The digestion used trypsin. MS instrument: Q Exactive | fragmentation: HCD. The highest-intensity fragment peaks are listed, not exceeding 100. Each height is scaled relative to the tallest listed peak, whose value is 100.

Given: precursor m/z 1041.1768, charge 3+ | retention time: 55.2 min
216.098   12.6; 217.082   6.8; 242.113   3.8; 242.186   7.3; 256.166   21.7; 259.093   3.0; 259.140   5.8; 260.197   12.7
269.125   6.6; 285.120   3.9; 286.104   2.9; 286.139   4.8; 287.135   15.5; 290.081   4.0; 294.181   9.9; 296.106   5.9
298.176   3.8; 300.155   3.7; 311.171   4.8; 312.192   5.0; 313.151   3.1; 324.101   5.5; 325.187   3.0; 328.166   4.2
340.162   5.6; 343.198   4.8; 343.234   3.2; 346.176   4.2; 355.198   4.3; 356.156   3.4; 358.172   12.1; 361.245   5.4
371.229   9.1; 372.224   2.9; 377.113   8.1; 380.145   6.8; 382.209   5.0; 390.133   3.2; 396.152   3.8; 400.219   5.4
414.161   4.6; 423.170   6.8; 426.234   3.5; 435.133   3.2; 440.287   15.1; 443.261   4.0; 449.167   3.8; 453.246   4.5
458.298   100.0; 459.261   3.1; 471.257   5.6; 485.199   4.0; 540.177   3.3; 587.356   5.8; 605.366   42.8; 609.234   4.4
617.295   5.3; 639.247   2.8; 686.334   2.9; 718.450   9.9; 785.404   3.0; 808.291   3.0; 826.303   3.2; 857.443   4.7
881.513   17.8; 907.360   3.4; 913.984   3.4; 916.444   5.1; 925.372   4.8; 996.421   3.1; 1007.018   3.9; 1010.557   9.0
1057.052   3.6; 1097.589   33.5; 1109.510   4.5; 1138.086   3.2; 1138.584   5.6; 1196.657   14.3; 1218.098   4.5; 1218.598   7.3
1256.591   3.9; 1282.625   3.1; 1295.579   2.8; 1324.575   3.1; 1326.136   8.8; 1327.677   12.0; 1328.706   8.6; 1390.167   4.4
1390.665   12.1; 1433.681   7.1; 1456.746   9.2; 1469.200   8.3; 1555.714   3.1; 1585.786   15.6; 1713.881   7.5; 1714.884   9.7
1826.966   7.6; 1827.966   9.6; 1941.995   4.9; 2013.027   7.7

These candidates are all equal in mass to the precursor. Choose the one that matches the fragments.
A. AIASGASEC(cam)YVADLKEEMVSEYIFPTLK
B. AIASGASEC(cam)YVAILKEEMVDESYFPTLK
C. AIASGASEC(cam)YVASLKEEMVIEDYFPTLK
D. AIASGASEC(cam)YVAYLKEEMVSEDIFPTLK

(A)

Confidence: confident, 99%
Annotated peaks: y4 (458.298), y5 (605.366), y9 (1097.589), b3 (256.166), y7 (881.513), y13 (1585.786), int ASGA (287.135), y4-H2O (440.287), y10 (1196.657), y2 (260.197), int ASG (216.098), y24++ M+1 (1390.665), y5-H2O++ (294.181), y6 (718.450), y14 M+1 (1714.884), y15 M+1 (1827.966), y12 (1456.746), int LKE (371.229), y8 (1010.557), y22++ (1326.136), y26++ (1469.200), int SEC(cam) (377.113), y17 (2013.027), y15 (1826.966), y14 (1713.881), y20++ M+1 (1218.598), y2-H2O (242.186), y25++ (1433.681), int C(cam)YV (423.170), int SEY (380.145), int SE (217.082), int C(cam)Y-CO (296.106), y5-H2O (587.356), y19++ M+1 (1138.584), b6 (471.257), int C(cam)Y (324.101), y3 (361.245), b5 (400.219), int PTL (312.192), b5-H2O (382.209), y16 (1941.995), int VAD (286.139), b4 (343.198), y14++ (857.443), y20++ (1218.098), b6-H2O (453.246), y24++ (1390.167), int FPT (346.176), int FPT-H2O (328.166), int EC(cam) (290.081), a6 (443.261), y17++ (1007.018), int ADL (300.155), y15++ (913.984), int SEC(cam)Y (540.177), y19++ (1138.086), int EEM (390.133), y3-H2O (343.234), int IFPT (459.261), y21++ (1282.625), b4-H2O (325.187), int EE (259.093), a5 (372.224)